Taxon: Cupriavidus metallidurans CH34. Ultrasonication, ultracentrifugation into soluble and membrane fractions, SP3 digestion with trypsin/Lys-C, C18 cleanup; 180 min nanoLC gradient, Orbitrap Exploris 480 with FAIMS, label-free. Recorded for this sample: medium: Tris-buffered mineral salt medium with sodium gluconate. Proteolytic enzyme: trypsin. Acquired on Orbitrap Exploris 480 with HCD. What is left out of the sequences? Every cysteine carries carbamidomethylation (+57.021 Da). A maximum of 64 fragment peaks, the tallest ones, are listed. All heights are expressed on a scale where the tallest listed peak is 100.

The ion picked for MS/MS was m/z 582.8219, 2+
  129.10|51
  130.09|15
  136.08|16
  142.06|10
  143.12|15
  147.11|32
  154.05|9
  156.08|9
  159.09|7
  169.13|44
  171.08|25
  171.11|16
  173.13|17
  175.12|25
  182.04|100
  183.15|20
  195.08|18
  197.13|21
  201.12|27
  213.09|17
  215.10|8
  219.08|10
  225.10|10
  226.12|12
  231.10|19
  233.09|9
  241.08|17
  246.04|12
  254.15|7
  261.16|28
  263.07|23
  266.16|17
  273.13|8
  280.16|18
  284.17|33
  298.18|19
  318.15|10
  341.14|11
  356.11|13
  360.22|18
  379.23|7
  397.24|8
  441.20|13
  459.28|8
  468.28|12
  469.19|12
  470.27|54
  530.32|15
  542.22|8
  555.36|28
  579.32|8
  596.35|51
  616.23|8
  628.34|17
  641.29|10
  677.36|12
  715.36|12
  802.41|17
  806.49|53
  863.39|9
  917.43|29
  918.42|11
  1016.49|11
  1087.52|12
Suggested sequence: ETQPIPGAPVR
P(correct): 75%
Runners-up: none close
Observed mass: 1163.629 Da
Identified fragments:
y8 806.49
y6 596.35
y1 175.12
b2 231.10
b2-H2O 213.09
b3-H2O 341.14
y6-NH3 579.32